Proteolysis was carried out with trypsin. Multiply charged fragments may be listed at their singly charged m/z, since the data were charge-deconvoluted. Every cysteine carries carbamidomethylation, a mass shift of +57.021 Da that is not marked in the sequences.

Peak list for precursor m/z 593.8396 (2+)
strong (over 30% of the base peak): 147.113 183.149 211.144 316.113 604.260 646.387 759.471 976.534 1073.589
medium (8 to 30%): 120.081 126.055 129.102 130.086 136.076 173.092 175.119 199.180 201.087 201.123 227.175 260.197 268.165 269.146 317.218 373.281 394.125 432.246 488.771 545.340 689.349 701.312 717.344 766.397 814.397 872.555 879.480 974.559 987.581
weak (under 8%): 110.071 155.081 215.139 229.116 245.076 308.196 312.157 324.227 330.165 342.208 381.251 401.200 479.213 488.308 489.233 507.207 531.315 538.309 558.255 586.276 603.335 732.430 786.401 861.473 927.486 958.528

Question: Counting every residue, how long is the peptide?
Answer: The peptide is 10 residues long.

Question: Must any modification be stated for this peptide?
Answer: No.

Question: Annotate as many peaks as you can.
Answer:
y1: 147.113
y2: 260.197
y3: 373.281
y4: 488.308
y5: 603.335
y6: 766.397
y7: 879.480
y8: 976.534
y8++: 488.771
y9: 1073.589
b2: 211.144
b3: 308.196
b7: 814.397
b8: 927.486
y1-H2O: 129.102
y1-NH3: 130.086
y7-H2O: 861.473
y8-H2O: 958.528
a2: 183.149
a7: 786.401
internal IL-CO: 199.180
internal DI-CO: 201.123
internal IL: 227.175
internal DI: 229.116
internal YDD: 394.125
internal PIYD: 489.233
internal IYDD: 507.207
internal PIYDD: 604.260
internal PPIYDD: 701.312
internal PIYDDI: 717.344
Imm-Y: 136.076

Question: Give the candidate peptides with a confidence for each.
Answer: IPPIYDDILK (prob. 99%)

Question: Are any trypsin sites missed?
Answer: None present.

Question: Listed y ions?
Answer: y1, y2, y3, y4, y5, y6, y7, y8 and y9.

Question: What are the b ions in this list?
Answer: b2, b3, b7 and b8.